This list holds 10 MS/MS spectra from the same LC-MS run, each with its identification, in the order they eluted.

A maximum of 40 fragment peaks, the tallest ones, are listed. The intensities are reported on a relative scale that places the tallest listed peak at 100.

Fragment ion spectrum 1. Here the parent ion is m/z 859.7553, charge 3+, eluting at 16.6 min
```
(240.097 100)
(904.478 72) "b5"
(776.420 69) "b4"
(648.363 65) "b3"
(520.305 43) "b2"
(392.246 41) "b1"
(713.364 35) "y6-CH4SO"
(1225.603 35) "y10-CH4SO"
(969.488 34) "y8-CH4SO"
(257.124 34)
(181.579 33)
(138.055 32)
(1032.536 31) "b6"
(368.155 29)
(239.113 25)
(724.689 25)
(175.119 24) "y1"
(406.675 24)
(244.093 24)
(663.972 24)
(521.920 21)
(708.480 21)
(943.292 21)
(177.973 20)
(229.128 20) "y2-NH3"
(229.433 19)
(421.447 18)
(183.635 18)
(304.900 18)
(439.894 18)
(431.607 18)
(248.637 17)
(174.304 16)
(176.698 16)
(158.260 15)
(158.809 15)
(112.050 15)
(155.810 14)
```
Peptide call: (+304.21)-SQQQQQQQQQQQQQQM(+15.99)AR
Posterior probability: 90%
Calculated monoisotopic mass: 2576.2434 Da
Error: +0.2 ppm
Protein's organism: Mus musculus

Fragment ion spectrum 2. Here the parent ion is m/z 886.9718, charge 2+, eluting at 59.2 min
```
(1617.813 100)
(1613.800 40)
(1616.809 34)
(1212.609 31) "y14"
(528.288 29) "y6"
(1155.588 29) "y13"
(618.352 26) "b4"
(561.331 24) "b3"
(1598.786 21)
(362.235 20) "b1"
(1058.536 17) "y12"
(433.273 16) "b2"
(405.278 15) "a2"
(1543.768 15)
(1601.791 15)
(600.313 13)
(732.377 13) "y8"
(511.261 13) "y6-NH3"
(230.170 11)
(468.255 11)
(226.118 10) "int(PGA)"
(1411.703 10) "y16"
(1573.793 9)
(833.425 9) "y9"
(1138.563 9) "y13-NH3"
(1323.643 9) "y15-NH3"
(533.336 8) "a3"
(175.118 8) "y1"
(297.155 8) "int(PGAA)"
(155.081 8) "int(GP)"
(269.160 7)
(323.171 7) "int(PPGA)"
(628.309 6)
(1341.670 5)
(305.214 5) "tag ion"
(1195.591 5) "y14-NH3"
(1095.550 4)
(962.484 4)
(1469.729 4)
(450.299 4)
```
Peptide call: (+304.21)-GAQGPPGATGFPGAAGR
Posterior probability: 99%
Calculated monoisotopic mass: 1771.9290 Da
Error: +0.0 ppm
Protein's organism: Mus musculus

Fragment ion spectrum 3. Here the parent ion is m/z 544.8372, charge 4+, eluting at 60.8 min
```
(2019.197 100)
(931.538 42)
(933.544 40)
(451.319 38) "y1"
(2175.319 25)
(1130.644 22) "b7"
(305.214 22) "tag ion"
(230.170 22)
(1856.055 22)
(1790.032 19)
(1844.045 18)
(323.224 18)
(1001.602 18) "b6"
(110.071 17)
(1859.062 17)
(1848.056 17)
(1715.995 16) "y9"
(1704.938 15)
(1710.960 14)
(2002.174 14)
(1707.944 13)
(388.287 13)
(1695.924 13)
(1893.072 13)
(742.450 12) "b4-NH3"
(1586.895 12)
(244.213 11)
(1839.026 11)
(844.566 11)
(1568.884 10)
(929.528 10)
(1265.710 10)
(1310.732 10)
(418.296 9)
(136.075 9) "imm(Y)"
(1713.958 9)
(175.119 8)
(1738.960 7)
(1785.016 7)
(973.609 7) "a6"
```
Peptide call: (+304.21)-RIQGIEEYK(+304.21)K(+304.21)
Posterior probability: 90%
Calculated monoisotopic mass: 2175.3197 Da
Error: -0.0 ppm
Protein's organism: Mus musculus

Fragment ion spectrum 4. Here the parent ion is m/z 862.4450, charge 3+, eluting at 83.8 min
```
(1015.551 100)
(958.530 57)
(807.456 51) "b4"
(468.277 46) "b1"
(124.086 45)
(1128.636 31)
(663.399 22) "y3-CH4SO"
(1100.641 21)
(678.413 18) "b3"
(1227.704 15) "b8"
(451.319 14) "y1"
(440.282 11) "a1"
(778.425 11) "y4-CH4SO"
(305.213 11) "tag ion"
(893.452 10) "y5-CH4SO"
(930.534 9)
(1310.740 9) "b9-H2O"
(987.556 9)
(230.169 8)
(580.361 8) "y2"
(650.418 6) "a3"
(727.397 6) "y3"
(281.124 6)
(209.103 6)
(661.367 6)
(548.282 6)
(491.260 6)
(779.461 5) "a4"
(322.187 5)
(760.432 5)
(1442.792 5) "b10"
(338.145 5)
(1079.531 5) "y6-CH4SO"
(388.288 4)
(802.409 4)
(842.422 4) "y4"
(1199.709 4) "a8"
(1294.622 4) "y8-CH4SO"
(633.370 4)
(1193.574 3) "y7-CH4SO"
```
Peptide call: (+304.21)-YPIEHGIITNWDDM(+15.99)EK(+304.21)
Posterior probability: 99%
Calculated monoisotopic mass: 2584.3129 Da
Error: +0.1 ppm

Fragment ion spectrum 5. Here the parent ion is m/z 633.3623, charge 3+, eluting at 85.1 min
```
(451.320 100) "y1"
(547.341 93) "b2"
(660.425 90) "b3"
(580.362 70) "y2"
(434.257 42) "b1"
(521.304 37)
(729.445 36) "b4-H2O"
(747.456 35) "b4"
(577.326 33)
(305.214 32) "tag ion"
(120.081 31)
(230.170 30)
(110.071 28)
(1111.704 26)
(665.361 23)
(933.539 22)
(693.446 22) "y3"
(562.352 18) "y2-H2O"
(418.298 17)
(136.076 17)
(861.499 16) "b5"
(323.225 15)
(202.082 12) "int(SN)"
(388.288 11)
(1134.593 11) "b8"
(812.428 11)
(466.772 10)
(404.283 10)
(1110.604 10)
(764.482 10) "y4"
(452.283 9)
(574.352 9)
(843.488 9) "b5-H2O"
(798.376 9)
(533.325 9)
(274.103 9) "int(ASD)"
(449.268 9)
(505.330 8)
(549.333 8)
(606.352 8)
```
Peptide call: (+304.21)-ELISNASDALEK(+304.21)
Posterior probability: 99%
Calculated monoisotopic mass: 1897.0654 Da
Error: -0.1 ppm
Protein's organism: Mus musculus

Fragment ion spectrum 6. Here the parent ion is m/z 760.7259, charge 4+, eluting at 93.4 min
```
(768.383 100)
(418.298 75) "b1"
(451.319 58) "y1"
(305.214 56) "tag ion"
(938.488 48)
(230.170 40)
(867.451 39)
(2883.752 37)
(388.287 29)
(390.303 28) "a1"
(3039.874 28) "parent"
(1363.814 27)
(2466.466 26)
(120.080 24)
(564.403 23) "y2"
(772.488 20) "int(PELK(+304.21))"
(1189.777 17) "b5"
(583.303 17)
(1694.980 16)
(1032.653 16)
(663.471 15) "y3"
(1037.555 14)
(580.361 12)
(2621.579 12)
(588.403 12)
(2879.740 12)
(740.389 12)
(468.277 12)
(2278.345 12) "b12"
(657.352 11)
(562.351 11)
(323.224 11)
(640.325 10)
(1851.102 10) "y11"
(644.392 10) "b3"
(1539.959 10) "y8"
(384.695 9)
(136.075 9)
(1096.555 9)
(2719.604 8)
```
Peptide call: (+304.21)-LPELK(+304.21)PVDK(+304.21)ESEVVLK(+304.21)
Posterior probability: 99%
Calculated monoisotopic mass: 3038.8737 Da
Error: +0.2 ppm
Protein's organism: Mus musculus

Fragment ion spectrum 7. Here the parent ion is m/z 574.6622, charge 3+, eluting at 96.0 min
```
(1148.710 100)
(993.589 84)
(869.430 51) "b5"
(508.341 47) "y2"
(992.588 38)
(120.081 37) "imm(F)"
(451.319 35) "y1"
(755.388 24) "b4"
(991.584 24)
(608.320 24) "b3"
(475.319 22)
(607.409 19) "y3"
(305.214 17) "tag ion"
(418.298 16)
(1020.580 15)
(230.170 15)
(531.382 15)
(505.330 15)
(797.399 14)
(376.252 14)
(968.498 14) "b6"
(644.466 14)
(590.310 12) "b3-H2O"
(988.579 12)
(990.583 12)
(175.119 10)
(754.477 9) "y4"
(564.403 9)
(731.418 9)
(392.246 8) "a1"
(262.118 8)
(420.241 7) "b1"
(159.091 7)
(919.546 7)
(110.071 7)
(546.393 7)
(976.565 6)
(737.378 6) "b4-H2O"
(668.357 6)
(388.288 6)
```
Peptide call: (+304.21)-DSTFNVFVGK(+304.21)
Posterior probability: 99%
Calculated monoisotopic mass: 1720.9645 Da
Error: +0.1 ppm
Protein's organism: Mus musculus

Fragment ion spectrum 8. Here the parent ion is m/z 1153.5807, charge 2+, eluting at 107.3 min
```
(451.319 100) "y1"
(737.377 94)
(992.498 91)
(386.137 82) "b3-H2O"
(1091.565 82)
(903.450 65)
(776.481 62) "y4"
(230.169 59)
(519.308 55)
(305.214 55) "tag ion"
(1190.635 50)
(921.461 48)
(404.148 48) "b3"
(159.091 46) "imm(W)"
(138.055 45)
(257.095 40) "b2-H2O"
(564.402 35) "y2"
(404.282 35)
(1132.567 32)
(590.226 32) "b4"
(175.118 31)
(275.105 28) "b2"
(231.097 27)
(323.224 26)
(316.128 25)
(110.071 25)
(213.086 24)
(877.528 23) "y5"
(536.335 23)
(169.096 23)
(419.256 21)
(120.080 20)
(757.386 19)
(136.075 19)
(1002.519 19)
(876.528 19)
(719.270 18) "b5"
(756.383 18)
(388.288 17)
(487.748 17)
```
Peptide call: (+42.01)-MTEWEAATPAVAETPDIK(+304.21)
Posterior probability: 90%
Calculated monoisotopic mass: 2305.1473 Da
Error: -0.2 ppm
Protein's organism: Mus musculus

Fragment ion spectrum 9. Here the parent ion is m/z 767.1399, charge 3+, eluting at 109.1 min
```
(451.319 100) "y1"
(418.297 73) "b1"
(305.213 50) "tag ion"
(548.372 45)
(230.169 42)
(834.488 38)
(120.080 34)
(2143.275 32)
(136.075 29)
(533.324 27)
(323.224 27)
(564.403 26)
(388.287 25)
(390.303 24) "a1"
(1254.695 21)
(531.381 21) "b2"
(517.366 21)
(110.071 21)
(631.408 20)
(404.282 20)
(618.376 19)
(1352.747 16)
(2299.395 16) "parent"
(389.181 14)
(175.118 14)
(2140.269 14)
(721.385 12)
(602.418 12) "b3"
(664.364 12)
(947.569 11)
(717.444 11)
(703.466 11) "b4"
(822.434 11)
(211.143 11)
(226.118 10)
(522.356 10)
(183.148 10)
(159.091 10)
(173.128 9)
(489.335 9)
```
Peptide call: (+304.21)-ILATIEDLDQK(+304.21)K(+304.21)
Posterior probability: 90%
Calculated monoisotopic mass: 2298.3980 Da
Error: -0.1 ppm
Protein's organism: Mus musculus

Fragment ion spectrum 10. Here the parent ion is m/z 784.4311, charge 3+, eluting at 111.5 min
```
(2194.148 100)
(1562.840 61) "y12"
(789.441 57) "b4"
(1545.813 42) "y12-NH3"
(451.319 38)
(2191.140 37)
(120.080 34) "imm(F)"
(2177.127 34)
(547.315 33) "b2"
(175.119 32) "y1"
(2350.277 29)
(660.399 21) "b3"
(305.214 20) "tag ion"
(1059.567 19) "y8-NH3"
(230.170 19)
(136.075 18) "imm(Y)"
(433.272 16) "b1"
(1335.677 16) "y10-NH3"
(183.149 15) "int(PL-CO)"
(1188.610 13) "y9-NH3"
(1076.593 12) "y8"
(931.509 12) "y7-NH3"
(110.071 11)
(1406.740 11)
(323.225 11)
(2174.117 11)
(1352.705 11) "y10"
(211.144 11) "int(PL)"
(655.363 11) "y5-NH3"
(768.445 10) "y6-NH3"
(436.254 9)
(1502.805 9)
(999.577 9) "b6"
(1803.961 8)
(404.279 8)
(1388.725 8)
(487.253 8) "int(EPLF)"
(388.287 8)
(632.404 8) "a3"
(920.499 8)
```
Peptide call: (+304.21)-QNLEPLFEQYINNLRR
Posterior probability: 90%
Calculated monoisotopic mass: 2350.2718 Da
Error: -0.1 ppm

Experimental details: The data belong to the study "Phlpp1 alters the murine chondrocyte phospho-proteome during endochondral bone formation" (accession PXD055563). The sample derives from Mus musculus. Experimental condition: material: chondrocytes; extract: total protein (unenriched); fraction: 01. Proteins were digested with trypsin. For these measurements the instrument was Orbitrap Fusion Lumos.